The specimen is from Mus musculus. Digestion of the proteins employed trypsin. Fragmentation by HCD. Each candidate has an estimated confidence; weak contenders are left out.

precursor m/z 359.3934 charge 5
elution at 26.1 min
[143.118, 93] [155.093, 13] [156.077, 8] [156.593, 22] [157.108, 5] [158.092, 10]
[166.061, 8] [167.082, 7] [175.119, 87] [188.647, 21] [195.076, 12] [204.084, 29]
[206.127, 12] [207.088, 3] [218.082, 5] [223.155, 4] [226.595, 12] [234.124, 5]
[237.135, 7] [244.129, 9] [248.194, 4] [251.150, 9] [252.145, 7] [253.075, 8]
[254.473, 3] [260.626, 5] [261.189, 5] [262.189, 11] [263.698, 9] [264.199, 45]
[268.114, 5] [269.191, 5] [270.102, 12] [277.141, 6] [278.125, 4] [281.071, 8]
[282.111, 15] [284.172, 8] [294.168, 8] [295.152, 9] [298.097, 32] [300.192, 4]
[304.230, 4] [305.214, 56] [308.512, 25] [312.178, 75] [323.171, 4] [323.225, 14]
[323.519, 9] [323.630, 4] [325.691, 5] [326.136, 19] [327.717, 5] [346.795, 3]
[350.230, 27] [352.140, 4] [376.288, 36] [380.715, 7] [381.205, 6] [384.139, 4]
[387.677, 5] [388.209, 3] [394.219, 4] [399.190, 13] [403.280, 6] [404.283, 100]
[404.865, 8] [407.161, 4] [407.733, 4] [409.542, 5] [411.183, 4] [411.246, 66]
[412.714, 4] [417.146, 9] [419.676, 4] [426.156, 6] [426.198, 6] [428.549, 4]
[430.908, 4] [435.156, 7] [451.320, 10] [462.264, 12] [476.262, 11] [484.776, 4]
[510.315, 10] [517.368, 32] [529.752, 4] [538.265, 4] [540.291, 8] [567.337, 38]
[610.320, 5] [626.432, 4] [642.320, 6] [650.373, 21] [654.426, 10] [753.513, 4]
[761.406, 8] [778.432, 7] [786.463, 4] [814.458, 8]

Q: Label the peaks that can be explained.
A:
mz,ion
175.119,y1
312.178,y2
156.593,y2 2+
411.246,y3
206.127,y3 2+
510.315,y4
567.337,y5
284.172,y5 2+
426.198,y10 3+
404.283,b1
517.368,b2
654.426,b3
327.717,b3 2+
814.458,b4
407.733,b4 2+
476.262,b5 2+
540.291,b6 2+
409.542,b7 3+
642.320,b8 2+
428.549,b8 3+
157.108,y1-H2O
158.092,y1-NH3
294.168,y2-H2O
295.152,y2-NH3
394.219,y3-NH3
650.373,y6-CH4SO
778.432,y7-CH4SO
376.288,a1
626.432,a3
786.463,a4
223.155,internal LH-CO
237.135,internal VH
251.150,internal LH
270.102,internal HC(cam)-CO
298.097,internal HC(cam)
411.183,internal LHC(cam)
426.156,internal C(cam)HQ
435.156,internal HC(cam)H
305.214,tag ion

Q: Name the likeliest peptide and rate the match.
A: (tmtpro)-VLHC(cam)HQM(ox)GVVHR 0.99

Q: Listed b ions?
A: b1, b2, b3, b4, b5, b6, b7 and b8.